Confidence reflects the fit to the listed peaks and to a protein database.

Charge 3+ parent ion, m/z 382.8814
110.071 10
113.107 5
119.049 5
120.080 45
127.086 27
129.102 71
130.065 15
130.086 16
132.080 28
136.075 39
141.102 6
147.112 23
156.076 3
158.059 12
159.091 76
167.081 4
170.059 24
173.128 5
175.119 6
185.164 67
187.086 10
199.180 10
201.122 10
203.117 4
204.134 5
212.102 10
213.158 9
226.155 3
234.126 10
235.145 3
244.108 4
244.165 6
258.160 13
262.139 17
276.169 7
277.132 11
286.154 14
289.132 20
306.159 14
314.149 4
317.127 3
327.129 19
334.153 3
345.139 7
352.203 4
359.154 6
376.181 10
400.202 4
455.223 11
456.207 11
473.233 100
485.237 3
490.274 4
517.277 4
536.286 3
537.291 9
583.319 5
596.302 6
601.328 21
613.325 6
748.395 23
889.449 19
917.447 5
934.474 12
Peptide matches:
* IVWFKPNDK 0.99
Modifications: none
Theoretical neutral mass: 1145.6233 Da
Intensity explained: 64%
Cleavages seen: 8 of 8
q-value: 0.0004
Neutral mass: 1145.622 Da
Interpreted peaks: 473.233 is y4; 159.091 is immonium W; 129.102 is y1-H2O; 185.164 is a2; 120.080 is immonium F; 748.395 is y6; 147.112 is y1; 601.328 is y5; 327.129 is int. PND; 262.139 is y2; 130.086 is y1-NH3; 306.159 is int. WF-CO; 286.154 is int. VW; 258.160 is int. VW-CO; 934.474 is y7; 456.207 is y4-NH3; 455.223 is y4-H2O; 376.181 is y3; 212.102 is int. PN; 213.158 is b2; 276.169 is int. FK; 359.154 is y3-NH3; 917.447 is y7-NH3; 583.319 is y5-H2O; 517.277 is y8(2+); 334.153 is int. WF; 226.155 is int. KP

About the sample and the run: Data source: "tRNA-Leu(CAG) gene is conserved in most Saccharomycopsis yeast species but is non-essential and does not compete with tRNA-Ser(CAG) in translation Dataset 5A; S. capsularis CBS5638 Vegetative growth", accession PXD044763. In terms of species, the sample is from Saccharomycopsis capsularis. Sample details: strain: CBS5638; material: cells; time: 3 days (vegetative growth); medium: YPD agar. The proteins were cleaved with trypsin. Analysis was carried out on Q Exactive. Fragments with a clear isotope pattern were recalculated as singly charged ions.